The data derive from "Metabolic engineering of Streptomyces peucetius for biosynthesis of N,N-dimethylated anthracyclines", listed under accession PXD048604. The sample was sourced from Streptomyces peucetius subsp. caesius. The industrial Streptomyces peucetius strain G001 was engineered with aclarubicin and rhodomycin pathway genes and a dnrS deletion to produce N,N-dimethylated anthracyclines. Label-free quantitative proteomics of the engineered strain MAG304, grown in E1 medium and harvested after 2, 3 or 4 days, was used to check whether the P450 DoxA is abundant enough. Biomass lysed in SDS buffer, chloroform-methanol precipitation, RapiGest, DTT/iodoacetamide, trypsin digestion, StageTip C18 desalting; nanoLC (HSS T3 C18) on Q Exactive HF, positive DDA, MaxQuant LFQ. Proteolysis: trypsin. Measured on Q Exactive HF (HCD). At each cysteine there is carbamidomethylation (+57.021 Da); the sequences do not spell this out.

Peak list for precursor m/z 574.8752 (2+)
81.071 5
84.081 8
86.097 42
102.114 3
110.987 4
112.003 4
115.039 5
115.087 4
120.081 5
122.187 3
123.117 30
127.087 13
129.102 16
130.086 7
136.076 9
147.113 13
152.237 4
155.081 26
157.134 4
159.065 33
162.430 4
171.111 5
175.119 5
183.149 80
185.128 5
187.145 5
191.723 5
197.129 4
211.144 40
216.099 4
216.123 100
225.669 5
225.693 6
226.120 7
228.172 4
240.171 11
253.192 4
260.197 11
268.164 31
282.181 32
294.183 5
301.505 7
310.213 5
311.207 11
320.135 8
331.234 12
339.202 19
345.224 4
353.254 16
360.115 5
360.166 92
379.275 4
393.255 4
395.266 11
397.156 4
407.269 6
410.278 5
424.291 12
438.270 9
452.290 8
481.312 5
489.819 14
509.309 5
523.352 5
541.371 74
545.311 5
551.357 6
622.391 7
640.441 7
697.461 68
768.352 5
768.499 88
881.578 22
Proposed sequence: LGPLAGVPLALK
Estimated confidence: secure
Modified residues: none
Calculated monoisotopic mass: 1147.7329 Da
Precursor error: +2.6 ppm
Cleavages seen: 9 of 11
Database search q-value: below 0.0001
Protein's organism: Streptomyces peucetius
Order not fixed by the main ion series: L1-G2, P8-L9
Identified fragments: y1 +K 147.113 | y2 +L 260.197 | y3 +A 331.234 | y5 +PL 541.371 | y6 +V 640.441 | y7 +G 697.461 | y8 +A 768.499 | y9 +L 881.578 | y10++ +P 489.819 | b2 +LG 171.111 | b3 +P 268.164 | b5 +LA 452.290 | b6 +G 509.309 | y1-H2O 129.102 | y1-NH3 130.086 | y10-NH3++ 481.312 | a3 240.171 | a5 424.291 | int(PLA) 282.181 | int(VPL) 310.213 | int(GPLA) 339.202 | int(PLAL) 395.266 | int(PLAGV) 438.270 | imm K-NH3 84.081 | imm L/I 86.097